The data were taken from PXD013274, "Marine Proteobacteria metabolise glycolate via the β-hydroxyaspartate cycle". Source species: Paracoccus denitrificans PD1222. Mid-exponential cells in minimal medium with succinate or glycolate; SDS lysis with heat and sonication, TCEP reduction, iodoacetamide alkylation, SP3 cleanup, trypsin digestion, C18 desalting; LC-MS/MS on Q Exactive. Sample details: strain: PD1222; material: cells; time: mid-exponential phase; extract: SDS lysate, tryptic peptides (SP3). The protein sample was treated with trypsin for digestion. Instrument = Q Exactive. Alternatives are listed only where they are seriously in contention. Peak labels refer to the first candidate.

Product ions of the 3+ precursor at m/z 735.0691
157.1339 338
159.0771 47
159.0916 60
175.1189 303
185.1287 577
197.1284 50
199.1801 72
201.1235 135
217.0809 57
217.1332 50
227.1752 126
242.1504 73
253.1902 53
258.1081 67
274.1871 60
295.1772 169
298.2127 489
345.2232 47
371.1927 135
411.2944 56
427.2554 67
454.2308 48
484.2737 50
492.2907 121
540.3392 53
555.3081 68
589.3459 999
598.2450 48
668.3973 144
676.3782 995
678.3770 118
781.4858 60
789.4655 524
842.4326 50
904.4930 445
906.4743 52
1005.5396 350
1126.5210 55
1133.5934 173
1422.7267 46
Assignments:
175.1189	y1
274.1871	y2
345.2232	y3
492.2907	y4
589.3459	y5
295.1772	y5(2+)
676.3782	y6
789.4655	y7
904.4930	y8
1005.5396	y9
1133.5934	y11
1422.7267	y14
185.1287	b2
298.2127	b3
411.2944	b4
540.3392	b5
668.3973	b6
781.4858	b7
157.1339	a2
159.0771	int(TG)
199.1801	int(LI-CO)
201.1235	int(LS)
217.0809	int(TD)
227.1752	int(LI)
242.1504	int(QL)
258.1081	int(EQ)
371.1927	int(LEQ)
484.2737	int(ILEQ)
Best hit: ALILEQLTSTGATDLSPFAVR - high, 99%
Modifications: none
Theoretical neutral mass: 2202.1896 Da
Mass error: -1.9 ppm
Backbone bonds with an ion: 16 of 20
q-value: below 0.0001
Protein match: Uncharacterized protein (Pden_1983, A1B3I1)
Location: 123-143
Measured neutral mass: 2202.185 Da
Order not fixed by the main ion series: A1-L2, T8-T10, G11-A12